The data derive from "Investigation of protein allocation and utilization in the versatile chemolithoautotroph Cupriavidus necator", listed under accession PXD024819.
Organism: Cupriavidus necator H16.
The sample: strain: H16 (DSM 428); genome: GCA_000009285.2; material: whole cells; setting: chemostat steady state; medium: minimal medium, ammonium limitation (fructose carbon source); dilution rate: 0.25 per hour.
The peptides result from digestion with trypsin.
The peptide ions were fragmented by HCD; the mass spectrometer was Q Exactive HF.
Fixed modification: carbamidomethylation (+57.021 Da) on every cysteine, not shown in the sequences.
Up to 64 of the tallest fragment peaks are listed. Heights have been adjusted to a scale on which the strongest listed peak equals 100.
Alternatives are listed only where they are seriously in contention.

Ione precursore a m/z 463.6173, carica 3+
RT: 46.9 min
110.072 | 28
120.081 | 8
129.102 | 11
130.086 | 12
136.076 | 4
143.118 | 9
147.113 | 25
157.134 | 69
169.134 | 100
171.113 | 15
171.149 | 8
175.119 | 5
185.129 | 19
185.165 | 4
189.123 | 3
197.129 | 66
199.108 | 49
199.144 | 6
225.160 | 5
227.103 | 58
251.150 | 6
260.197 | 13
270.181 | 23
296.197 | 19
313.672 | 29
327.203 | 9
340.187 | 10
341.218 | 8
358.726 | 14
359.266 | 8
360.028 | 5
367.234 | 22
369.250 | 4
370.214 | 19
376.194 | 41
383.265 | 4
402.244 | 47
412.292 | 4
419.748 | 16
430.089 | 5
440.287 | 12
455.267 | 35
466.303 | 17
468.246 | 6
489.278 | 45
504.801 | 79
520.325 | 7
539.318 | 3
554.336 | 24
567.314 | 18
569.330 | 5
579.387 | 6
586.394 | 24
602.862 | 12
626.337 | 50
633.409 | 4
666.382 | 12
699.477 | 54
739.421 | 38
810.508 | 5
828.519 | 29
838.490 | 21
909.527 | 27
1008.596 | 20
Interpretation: ALPVVAVIHLGGSR
P(correct): 99%
Modifications: none
Theoretical neutral mass: 1387.8300 Da
Precursor error: +0.1 ppm
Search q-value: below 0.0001
From protein: Type IV pilus assembly protein PilM (pilM, A0AAE6DI99)
Protein positions: 198-211
Order not fixed by the main ion series: A1-L2, G11-S13
Peak labels:
110.072 → imm(H)
143.118 → internal VA-CO
157.134 → a2
169.134 → internal PV-CO
171.113 → internal VA
171.149 → internal VV-CO
175.119 → y1
185.129 → b2
197.129 → internal PV
199.144 → internal VV
251.150 → internal IH
270.181 → internal VVA
296.197 → internal PVV
313.672 → y6++
367.234 → internal PVVA
369.250 → internal VVAV
370.214 → y7++
376.194 → y4
383.265 → internal VAVI
402.244 → y12+++
419.748 → y8++
455.267 → y9++
466.303 → internal PVVAV
489.278 → y5
504.801 → y10++
554.336 → y11++
579.387 → internal PVVAVI
602.862 → y12++
626.337 → y6
739.421 → y7
838.490 → y8
909.527 → y9
1008.596 → y10